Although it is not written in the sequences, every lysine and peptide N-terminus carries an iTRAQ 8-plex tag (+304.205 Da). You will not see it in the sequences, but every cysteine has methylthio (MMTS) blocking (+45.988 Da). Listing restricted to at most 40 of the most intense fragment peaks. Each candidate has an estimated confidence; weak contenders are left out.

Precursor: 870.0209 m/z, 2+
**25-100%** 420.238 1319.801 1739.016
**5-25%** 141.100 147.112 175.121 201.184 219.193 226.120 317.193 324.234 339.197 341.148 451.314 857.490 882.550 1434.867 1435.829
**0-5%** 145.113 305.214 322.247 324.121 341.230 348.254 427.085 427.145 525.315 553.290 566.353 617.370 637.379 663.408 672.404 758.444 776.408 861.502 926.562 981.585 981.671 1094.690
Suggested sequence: DPQLVPILIEAAR
Match confidence: 99%
Other possibilities: -
PTMs: only the fixed ones | Molecular formula: C72[13C]7H135N20[15N]O22 | Intensity explained: 56% | Cleavages seen: 7 of 12 | Protein's organism: Homo sapiens | Observed mass: 1738.027 Da | Residues the ladder does not order: P2-Q3, P6-I7, L8-E10
Assigned peaks:
m/z 175.121: y1
m/z 226.120: PQ internal
m/z 305.214: whole tag
m/z 317.193: y3
m/z 420.238: b1
m/z 566.353: PILIE internal
m/z 672.404: y6
m/z 758.444: b4
m/z 857.490: b5
m/z 861.502: p-NH3 2+
m/z 882.550: y8
m/z 1094.690: y10
m/z 1319.801: y12

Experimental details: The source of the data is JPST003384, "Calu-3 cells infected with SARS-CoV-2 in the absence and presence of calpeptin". Taxon: Homo sapiens. Digestion enzyme: trypsin. Measurements were performed with TripleTOF 5600 as the instrument.